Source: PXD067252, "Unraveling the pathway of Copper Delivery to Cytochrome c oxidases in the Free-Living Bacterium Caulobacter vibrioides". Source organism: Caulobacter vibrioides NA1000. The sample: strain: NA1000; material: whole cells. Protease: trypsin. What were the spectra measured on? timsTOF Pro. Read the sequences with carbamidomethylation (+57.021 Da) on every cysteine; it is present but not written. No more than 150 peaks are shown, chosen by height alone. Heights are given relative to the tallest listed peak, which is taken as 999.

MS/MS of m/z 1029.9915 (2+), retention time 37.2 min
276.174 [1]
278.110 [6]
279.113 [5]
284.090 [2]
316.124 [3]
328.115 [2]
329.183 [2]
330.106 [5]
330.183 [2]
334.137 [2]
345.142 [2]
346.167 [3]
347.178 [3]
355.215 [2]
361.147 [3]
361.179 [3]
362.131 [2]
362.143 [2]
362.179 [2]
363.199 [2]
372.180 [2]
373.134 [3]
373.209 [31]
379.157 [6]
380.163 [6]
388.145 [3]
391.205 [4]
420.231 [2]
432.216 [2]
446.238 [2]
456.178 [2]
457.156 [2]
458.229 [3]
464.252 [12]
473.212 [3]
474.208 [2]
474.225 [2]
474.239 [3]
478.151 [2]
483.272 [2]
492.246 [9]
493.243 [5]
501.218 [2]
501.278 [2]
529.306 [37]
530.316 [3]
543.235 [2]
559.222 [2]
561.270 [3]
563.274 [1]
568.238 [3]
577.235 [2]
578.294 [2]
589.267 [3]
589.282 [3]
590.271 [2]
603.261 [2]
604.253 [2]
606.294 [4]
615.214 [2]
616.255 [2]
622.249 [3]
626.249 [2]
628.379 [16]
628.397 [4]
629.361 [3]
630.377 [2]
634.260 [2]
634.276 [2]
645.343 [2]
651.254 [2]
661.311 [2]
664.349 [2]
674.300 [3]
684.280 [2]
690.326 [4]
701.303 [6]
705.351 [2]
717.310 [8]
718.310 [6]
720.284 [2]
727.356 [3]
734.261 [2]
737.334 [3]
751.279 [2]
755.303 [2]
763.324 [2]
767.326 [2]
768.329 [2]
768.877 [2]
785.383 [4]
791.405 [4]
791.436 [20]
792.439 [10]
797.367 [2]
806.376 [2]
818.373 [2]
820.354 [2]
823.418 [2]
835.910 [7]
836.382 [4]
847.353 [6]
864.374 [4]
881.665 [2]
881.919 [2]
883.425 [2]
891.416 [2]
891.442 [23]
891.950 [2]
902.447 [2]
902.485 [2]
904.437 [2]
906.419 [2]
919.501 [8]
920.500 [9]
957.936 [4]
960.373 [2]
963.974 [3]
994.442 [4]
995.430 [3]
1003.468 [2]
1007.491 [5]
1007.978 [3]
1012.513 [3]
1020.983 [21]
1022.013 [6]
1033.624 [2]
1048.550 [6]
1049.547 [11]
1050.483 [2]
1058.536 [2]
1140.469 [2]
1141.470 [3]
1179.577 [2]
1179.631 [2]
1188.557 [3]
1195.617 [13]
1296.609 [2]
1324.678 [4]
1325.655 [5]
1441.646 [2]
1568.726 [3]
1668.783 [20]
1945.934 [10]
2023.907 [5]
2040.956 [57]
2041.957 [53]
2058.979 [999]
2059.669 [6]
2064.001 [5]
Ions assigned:
b3	278.11
y3	373.21
b4	391.21
a5	464.25
b5-H2O	474.24
b5	492.25
y4	529.31
a6	578.29
b6-NH3	589.27
b6-NH3 isotope	590.27
b6	606.29
y5	628.38
b7-H2O	717.31
b7-H2O isotope	718.31
y11^2+	727.36
y6	791.44
y6 isotope	792.44
a8	836.38
b8-NH3	847.35
b8	864.37
b15-H2O^2+	883.43
y14^2+	891.44
y14^2+ isotope	891.95
y7-NH3	902.49
y7	919.50
y7 isotope	920.50
y15-H2O^2+	963.97
parent-H2O^2+	1020.98
y8	1048.55
b10	1140.47
y9	1195.62
y10	1324.68
y13	1668.78
parent	2058.98
Peptide candidates:
1) GGYLTNEEFEQYVRPEK, 90%
Mods: none | Share of listed intensity explained: 75% | Backbone bonds with an ion: 12 of 16 | Protein's organism: Caulobacter vibrioides | Specificity: one end was not made by the enzyme | Order not fixed by the main ion series: G1-Y3, P15-K17